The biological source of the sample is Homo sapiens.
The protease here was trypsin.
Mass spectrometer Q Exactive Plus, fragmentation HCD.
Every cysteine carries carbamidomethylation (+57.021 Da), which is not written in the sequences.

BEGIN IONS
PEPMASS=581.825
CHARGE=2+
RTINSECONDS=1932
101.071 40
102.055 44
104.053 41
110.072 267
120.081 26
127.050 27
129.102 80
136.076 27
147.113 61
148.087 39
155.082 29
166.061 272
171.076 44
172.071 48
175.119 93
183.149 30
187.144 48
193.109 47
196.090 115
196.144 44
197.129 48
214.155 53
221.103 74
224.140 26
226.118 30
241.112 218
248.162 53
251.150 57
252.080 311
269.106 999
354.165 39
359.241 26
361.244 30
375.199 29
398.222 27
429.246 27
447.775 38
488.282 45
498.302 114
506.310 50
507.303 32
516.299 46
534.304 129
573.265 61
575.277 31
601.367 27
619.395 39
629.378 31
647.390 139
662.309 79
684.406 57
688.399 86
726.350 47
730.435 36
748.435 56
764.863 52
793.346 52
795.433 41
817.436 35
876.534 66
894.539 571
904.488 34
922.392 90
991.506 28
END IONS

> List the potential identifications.
MHPLSVHLTK 0.99

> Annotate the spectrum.
b2+ (269.106), y8+ (894.539), immonium H (110.072), a2+ (241.112), PLSVHL internal (647.390), PLSVH internal (534.304), y4+ (498.302), y1-H2O+ (129.102), y8-H2O+ (876.534), y1+ (147.113), y6+ (684.406), HL internal (251.150), y2+ (248.162), y9++ (516.299), immonium M (104.053), y8++ (447.775), y9-H2O++ (507.303), y3+ (361.244)

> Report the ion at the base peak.
The identity of the m/z 269.106 peak is b2+: the first 2 residues (MH), charge 1+.

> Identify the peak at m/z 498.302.
That's y4+ at m/z 498.302, in other words the last 4 residues (HLTK), charge 1+.